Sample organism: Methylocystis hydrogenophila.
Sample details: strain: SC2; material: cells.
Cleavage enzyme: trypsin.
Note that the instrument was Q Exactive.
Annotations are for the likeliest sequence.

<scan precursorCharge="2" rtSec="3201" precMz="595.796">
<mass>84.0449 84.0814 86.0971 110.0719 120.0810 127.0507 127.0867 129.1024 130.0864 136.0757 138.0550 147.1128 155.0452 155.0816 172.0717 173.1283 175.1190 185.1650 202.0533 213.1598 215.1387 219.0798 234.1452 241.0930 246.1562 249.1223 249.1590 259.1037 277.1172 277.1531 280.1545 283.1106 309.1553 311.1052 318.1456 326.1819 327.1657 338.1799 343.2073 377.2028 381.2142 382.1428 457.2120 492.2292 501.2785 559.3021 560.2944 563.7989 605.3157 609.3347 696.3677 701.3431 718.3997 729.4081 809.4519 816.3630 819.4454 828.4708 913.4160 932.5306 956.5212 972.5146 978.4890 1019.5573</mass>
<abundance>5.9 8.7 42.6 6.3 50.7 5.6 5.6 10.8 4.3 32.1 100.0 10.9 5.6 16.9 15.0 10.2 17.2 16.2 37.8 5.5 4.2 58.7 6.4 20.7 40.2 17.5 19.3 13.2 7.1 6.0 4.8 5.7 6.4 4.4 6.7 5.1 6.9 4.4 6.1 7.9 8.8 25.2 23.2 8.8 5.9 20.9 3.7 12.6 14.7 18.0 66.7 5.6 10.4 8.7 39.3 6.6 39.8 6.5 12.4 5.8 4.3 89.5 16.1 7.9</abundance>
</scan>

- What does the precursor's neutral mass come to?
  Using (m/z − 1.00728) × 2, the mass is 1189.577 Da.

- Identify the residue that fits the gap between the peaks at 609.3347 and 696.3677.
  Gap 87.0330: serine (S), residue mass 87.0320.

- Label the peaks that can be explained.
  175.1190 -> y1 | 338.1799 -> y2 | 609.3347 -> y5 | 696.3677 -> y6 | 809.4519 -> y7 | 972.5146 -> y8 | 219.0798 -> b2 | 382.1428 -> b3 | 155.0816 -> b2-CH4SO | 318.1456 -> b3-CH4SO | 563.7989 -> precursor-CH4SO++ | 86.0971 -> immonium L/I | 136.0757 -> immonium Y

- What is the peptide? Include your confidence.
  AM(+15.99)YLSGTLYR - very strong